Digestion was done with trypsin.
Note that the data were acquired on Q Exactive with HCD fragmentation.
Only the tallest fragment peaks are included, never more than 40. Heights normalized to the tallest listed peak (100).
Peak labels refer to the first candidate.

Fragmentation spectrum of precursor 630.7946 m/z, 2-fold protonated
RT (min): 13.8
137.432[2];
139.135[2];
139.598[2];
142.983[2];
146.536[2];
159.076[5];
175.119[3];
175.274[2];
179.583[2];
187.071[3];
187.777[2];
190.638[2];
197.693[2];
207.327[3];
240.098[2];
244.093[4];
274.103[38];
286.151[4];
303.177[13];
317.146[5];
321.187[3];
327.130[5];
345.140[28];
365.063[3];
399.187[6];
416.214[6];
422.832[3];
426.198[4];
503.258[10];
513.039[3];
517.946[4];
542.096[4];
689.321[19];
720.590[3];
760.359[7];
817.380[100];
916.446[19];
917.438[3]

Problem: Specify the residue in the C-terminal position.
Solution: That is arginine (R).

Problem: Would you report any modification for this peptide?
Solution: No reportable modification.

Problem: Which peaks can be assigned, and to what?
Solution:
- y1 +R, 175.119
- y2 +Q, 303.177
- y4 +AE, 503.258
- y6 +GE, 689.321
- y7 +A, 760.359
- y8 +G, 817.380
- y9 +V, 916.446
- b2 +TG, 159.076
- b3 +D, 274.103
- b4 +A, 345.140
- y2-NH3, 286.151
- b4-H2O, 327.130
- b5-H2O, 426.198
- a4, 317.146
- DA internal, 187.071
- GDA internal, 244.093

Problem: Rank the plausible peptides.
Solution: {"TGDAVGAGEAEQR": "confident, 99%"}

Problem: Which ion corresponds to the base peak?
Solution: m/z 817.380 is y8: the last 8 residues (GAGEAEQR), charge 1+.

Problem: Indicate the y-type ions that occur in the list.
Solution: y1, y2, y4, y6, y7, y8 and y9.

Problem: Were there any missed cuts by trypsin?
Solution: No, none.